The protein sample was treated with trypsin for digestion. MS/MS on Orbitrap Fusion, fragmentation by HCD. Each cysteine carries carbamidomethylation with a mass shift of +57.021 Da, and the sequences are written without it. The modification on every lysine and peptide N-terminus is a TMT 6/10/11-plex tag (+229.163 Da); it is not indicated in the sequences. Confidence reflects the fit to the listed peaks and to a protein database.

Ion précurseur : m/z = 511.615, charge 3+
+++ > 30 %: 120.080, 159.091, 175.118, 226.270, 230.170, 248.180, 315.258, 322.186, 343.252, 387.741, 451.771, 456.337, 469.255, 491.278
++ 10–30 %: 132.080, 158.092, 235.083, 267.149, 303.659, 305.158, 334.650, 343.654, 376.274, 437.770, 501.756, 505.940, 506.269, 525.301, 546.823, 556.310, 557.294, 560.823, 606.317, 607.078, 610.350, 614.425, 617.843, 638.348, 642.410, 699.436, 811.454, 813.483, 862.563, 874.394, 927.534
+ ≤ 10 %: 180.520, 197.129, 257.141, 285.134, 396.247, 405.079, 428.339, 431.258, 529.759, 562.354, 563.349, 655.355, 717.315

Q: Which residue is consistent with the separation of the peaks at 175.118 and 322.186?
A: The distance between the peaks is 147.068, which fits the residue mass of phenylalanine (F), 147.068.

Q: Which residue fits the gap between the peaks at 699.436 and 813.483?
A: A difference of 114.047 is observed; it matches asparagine (N), residue mass 114.043.

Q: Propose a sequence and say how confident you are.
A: ILWGNNHFFR
Estimated probability: 0.99

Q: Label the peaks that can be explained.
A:
m/z 120.080: Imm-F
m/z 158.092: y1-NH3
m/z 159.091: Imm-W
m/z 175.118: y1
m/z 230.170: intact tag
m/z 257.141: int(HF-CO)
m/z 285.134: int(HF)
m/z 303.659: y4++
m/z 305.158: y2-NH3
m/z 315.258: a1
m/z 322.186: y2
m/z 343.252: b1
m/z 428.339: a2
m/z 456.337: b2
m/z 469.255: y3
m/z 505.940: precursor-NH3+++
m/z 606.317: y4
m/z 614.425: a3
m/z 642.410: b3
m/z 699.436: b4
m/z 813.483: b5
m/z 874.394: y7-NH3
m/z 927.534: b6